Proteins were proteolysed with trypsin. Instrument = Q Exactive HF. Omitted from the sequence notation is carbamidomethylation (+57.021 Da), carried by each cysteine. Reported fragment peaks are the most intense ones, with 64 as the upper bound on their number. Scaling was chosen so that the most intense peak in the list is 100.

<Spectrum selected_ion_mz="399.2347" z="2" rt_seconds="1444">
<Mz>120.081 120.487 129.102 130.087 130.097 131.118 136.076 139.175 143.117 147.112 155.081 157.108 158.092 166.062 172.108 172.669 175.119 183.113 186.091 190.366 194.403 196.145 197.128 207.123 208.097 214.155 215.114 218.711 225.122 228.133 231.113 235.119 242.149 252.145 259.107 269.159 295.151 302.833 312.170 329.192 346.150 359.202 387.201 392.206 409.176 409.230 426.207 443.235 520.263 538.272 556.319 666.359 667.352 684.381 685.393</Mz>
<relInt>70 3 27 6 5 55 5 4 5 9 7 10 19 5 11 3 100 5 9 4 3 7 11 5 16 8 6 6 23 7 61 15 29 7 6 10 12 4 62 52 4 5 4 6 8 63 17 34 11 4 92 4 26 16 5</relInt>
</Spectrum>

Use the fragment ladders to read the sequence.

Precursor neutral mass is 796.455 Da (m/z 399.2347, charge state 2+).

We read the y series from the C-terminus, starting from water plus a proton (19.018):
y1 175.119: +156.101 = R
y3 329.192: +154.073 = a gap consistent with G + P
y4 443.235: +114.043 = N
y5 556.319: +113.084 = L/I
y6 684.381: +128.062 = Q
How far from the last y ion to MH+? 113.08 = L/I

These steps get as far as LQLN<gap 154.073>R, leaving the gaps open. L = Leu or Ile.

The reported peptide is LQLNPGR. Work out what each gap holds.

PG weighs 154.074, for the gap of 154.073.
Peptide mass: 796.456 Da (calculated).

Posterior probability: 98%
Peak labels:
m/z 175.119: y1 +R
m/z 329.192: y3 +PG
m/z 443.235: y4 +N
m/z 556.319: y5 +L
m/z 684.381: y6 +Q
m/z 242.149: b2 +LQ
m/z 157.108: y1-H2O
m/z 158.092: y1-NH3
m/z 215.114: y2-NH3
m/z 312.170: y3-NH3
m/z 426.207: y4-NH3
m/z 667.352: y6-NH3
m/z 225.122: b2-NH3
m/z 214.155: a2
m/z 155.081: PG internal
m/z 228.133: LN internal